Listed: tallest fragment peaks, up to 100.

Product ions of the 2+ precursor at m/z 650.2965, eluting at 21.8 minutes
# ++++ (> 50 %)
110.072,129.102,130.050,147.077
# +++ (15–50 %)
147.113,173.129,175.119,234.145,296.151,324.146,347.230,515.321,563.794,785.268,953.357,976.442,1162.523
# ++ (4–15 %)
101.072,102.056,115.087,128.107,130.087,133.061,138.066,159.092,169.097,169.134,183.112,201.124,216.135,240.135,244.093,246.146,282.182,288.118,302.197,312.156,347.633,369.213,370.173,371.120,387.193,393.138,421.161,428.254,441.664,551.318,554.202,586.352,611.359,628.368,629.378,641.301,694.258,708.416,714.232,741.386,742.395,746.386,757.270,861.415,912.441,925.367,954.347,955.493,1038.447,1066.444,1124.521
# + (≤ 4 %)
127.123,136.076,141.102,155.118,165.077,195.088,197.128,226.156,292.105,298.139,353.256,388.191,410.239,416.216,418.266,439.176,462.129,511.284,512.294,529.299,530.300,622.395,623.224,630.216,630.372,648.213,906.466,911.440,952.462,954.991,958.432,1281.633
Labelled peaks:
mz,ion
147.113,y(1) +K
234.145,y(2) +S
347.230,y(3) +L
418.266,y(4) +A
515.321,y(5) +P
586.352,y(6) +A
746.386,y(7) +C[Carbamidomethyl]
861.415,y(8) +D
976.442,y(9) +D
1162.523,y(10) +W
324.146,b(2) +HW
439.176,b(3) +D
554.202,b(4) +D
714.232,b(5) +C[Carbamidomethyl]
785.268,b(6) +A
393.138,b(6) 2+
441.664,b(7) 2+ +P
953.357,b(8) +A
1066.444,b(9) +L
129.102,y(1)-H2O
130.087,y(1)-NH3
216.135,y(2)-H2O
958.432,y(9)-H2O
421.161,b(3)-H2O
296.151,a(2)
757.270,a(6)
925.367,a(8)
1038.447,a(9)
141.102,int. AP-CO
169.097,int. AP
173.129,int. LS-CO
183.112,int. LS-H2O
201.124,int. LS
240.135,int. APA
282.182,int. PAL
369.213,int. PALS
462.129,int. DDC[Carbamidomethyl]A
110.072,imm. H
159.092,imm. W
ID: HWDDC[Carbamidomethyl]APALSK
Probability correct: 99%
Modifications: carbamidomethylation on C5
Formula: C56H82N16O18S
Theoretical neutral mass: 1298.5714 Da
Error: +5.4 ppm
Order not shown by the fragments: none

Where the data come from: The specimen is from Ursus arctos arctos. Experimental condition: material: blood plasma (EDTA); extract: 50K MWCO filter permeate. The peptides come from proteins digested with trypsin. These are HCD spectra acquired on Q Exactive HF.